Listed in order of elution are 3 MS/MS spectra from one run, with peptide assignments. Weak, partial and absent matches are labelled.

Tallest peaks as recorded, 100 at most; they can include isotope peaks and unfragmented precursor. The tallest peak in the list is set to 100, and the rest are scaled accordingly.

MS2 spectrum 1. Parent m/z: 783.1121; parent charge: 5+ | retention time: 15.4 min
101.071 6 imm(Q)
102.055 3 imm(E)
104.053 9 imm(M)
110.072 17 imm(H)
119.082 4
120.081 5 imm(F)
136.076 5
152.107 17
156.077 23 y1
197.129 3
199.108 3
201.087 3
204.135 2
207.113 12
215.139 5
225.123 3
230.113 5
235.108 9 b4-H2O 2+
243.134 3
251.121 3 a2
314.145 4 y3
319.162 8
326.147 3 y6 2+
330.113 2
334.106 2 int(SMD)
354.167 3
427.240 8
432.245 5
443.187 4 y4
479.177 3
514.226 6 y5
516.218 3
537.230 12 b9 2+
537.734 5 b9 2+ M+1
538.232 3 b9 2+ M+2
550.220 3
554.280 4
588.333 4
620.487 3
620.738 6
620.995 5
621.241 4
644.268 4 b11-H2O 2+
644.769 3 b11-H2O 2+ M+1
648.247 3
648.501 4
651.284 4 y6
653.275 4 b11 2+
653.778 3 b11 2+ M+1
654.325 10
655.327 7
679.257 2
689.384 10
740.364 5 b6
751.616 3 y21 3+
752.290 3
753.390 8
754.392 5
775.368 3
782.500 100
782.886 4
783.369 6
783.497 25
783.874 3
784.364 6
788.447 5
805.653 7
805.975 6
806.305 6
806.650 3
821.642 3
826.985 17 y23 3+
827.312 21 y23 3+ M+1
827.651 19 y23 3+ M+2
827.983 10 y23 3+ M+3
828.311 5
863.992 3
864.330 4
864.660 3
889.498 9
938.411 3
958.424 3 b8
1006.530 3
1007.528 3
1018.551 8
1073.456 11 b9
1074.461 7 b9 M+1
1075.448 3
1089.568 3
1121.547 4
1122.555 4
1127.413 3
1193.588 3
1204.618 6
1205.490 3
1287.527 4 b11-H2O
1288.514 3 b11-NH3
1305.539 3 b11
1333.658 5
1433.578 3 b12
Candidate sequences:
- FMAHGK[Crotonyl]SMDMTQPEGEHSAHEGMEGM[Oxidation]DMSHAESAH (confidence 35%)
- FMAHGK[Crotonyl]SMDMTQPEGEHSAHEGM[Oxidation]EGMDMSHAESAH (confidence 30%)
- FMAHGK[Crotonyl]SMDMTQPEGEHSAHEGMEGMDM[Oxidation]SHAESAH (confidence 20%)
The fragments leave the site open.

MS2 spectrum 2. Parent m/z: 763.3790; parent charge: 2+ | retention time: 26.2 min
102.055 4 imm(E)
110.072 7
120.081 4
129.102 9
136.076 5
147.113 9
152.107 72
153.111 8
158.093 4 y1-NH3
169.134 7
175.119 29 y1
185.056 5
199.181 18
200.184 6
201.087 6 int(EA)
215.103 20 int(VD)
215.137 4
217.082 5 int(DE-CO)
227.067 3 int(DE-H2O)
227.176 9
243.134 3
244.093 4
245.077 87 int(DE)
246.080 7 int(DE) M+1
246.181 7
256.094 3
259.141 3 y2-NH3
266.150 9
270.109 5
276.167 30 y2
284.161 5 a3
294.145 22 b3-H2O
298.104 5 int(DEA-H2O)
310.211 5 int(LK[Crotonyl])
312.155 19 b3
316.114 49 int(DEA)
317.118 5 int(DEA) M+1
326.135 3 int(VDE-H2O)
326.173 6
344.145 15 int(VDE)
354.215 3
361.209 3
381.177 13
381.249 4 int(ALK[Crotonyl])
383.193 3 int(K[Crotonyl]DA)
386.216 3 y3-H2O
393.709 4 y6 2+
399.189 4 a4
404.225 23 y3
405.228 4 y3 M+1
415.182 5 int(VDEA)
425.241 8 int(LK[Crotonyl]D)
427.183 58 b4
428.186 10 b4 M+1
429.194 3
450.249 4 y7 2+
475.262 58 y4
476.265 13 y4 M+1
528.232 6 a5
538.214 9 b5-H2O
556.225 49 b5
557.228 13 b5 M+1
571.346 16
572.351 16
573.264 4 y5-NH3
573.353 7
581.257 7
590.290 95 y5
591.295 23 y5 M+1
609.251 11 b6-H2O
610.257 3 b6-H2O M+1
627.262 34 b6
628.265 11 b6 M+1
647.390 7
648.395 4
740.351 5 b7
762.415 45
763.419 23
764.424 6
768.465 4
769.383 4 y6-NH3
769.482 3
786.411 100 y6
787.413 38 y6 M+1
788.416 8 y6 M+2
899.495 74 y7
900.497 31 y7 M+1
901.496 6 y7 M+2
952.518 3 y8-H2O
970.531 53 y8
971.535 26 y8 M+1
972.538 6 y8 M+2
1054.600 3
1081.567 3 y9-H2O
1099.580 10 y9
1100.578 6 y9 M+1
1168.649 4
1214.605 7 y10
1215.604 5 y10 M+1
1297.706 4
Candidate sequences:
- [Gln->pyro-Glu]-QTVDEALK[Crotonyl]DAQTR (confidence 99%)
Modifications: cyclisation to pyroglutamate on the N-terminus and crotonylation on K8

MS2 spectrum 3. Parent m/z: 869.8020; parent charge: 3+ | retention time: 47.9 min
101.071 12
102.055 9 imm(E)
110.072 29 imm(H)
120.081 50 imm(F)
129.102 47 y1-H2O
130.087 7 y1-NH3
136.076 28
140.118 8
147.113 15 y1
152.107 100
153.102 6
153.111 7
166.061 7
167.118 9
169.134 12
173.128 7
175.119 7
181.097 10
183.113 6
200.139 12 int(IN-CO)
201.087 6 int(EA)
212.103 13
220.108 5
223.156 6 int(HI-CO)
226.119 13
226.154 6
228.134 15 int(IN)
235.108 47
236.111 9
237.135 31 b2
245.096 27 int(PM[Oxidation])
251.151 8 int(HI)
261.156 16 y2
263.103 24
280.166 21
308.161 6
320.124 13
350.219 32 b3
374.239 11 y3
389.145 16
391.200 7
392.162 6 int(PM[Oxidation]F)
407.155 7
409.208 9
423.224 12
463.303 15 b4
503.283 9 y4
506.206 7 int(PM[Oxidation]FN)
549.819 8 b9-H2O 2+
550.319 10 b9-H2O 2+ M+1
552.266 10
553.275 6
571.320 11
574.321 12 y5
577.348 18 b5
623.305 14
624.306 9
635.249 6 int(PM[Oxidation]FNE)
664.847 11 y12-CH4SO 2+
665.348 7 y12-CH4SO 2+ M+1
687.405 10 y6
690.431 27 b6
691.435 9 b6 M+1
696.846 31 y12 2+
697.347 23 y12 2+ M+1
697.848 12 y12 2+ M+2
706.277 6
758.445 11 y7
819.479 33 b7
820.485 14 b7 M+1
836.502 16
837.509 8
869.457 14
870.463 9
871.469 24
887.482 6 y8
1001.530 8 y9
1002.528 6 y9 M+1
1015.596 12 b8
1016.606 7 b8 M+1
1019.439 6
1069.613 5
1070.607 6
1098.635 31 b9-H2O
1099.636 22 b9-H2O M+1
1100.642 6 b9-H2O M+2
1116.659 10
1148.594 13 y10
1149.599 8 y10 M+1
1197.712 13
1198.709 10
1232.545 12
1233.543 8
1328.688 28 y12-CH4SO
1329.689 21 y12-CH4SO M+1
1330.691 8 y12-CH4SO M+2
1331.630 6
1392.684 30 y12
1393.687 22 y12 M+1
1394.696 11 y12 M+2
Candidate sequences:
- VHIINLEK[Crotonyl]TVPM[Oxidation]FNEALAELNK (confidence 99%)
Modifications: crotonylation on K8 and oxidation on M12

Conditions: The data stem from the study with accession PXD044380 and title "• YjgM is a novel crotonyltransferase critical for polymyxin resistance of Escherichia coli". The biological material was derived from Escherichia coli. Whole-cell protein digested with trypsin; crotonyl-lysine peptides enriched with anti-crotonyl resin; nanoLC on a 15 cm C18 column with a 40 min gradient; NSI Q Exactive Plus MS/MS. Experimental condition: material: whole-cell protein; genotype: wild type; extract: crotonyl-lysine peptide enrichment. The proteins had been digested by trypsin. Dissociation method: HCD.